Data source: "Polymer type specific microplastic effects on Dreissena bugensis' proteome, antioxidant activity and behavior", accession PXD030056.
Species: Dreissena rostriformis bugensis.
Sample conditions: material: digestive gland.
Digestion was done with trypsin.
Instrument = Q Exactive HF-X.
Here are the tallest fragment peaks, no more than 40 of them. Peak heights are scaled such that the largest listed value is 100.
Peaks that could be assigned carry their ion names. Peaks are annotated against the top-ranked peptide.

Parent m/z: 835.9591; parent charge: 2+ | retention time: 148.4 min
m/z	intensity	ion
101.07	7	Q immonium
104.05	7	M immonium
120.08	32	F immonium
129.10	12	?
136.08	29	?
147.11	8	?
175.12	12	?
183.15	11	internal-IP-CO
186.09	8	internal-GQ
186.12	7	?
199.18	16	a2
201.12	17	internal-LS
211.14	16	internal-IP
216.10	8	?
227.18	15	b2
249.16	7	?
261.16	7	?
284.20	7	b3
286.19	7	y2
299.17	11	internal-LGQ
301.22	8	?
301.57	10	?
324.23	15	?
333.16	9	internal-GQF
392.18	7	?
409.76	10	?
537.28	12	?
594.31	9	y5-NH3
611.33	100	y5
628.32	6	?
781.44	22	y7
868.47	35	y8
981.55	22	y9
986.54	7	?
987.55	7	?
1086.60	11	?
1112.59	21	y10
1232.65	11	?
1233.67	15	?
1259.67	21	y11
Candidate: LLGQFMLSGIPPMPR(me)
Confidence in the match: likely
Neutral mass: 1669.904 Da